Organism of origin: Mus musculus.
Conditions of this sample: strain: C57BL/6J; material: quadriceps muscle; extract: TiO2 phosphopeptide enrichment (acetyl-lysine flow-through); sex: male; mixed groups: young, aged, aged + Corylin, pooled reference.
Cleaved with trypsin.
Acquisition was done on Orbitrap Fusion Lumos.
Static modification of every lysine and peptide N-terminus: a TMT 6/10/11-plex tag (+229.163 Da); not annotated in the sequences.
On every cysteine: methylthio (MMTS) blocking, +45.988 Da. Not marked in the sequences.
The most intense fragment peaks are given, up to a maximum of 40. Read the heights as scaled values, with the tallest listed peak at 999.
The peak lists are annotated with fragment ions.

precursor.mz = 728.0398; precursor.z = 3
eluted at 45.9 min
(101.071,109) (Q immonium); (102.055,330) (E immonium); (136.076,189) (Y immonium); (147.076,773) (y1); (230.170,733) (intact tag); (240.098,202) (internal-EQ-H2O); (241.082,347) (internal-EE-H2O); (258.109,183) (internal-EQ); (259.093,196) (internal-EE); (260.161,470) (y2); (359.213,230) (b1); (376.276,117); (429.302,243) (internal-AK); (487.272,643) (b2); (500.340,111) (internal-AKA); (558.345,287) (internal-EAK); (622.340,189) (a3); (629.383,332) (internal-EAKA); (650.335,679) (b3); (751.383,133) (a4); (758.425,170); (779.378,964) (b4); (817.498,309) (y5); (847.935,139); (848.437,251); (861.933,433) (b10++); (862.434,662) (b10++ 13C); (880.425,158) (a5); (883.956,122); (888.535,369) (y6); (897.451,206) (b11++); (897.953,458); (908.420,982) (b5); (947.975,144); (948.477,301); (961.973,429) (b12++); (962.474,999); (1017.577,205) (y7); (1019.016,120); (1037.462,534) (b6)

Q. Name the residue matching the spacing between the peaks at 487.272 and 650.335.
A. The residue matching the gap of 163.063 is tyrosine (Y), residue mass 163.063.

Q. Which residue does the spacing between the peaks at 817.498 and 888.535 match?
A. The observed gap, 71.037, agrees with the residue mass of alanine (A), 71.037.

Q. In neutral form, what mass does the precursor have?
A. Neutral mass: 2181.098 Da; formula: (m/z − 1.00728) × 3.

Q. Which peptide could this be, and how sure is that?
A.
1. EQYEEEQEAKAELQ	0.99

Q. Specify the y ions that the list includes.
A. y1, y2, y5, y6 and y7.

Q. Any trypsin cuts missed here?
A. 1 skipped, after K10.

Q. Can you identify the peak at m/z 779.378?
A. mz=779.378; ion=b4; description=the first 4 residues (EQYE), charge 1+